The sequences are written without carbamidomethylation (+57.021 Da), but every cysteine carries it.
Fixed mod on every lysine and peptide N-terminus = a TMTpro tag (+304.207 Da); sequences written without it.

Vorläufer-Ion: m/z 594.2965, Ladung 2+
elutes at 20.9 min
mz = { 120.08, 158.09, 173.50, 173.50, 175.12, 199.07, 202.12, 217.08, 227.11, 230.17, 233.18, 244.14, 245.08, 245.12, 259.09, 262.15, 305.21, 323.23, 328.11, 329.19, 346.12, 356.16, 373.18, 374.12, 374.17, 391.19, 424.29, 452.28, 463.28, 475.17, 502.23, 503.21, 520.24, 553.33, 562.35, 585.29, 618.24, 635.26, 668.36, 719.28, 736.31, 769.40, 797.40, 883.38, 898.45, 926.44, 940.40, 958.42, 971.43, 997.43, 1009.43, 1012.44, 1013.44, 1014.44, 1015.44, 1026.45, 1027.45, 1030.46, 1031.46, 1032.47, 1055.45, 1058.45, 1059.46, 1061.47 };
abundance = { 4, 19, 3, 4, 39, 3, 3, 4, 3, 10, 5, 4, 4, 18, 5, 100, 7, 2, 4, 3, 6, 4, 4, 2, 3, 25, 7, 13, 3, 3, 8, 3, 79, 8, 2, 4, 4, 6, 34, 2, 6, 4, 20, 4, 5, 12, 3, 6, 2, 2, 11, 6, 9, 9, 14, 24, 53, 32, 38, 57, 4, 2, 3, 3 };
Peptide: FTDEESR (prob. 99%)
Chemical formula: C44[13C]7H79N11[15N]2O19
Calculated monoisotopic mass: 1186.5791 Da
Explained intensity: 59%
Bonds covered: 6 of 6
Precursor neutral mass: 1186.578 Da
Assigned peaks:
120.08 → imm. F
158.09 → y1-NH3
175.12 → y1
199.07 → int. TD-H2O
217.08 → int. TD
244.14 → y2-H2O
245.08 → int. DE
245.12 → y2-NH3
259.09 → int. EE
262.15 → y2
305.21 → cleaved tag
328.11 → int. TDE-H2O
346.12 → int. TDE
373.18 → y3-H2O
374.12 → int. DEE
374.17 → y3-NH3
391.19 → y3
424.29 → a1
452.28 → b1
475.17 → int. TDEE
502.23 → y4-H2O
503.21 → y4-NH3
520.24 → y4
553.33 → b2
585.29 → precursor-H2O++
618.24 → y5-NH3
635.26 → y5
668.36 → b3
719.28 → y6-NH3
736.31 → y6
769.40 → a4
797.40 → b4
898.45 → a5
926.44 → b5

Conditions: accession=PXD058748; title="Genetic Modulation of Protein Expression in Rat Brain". Taxonomy: Rattus norvegicus. Recorded for this sample: material: whole brain. Proteins were proteolysed with trypsin. MS/MS on Orbitrap Fusion, fragmentation by HCD.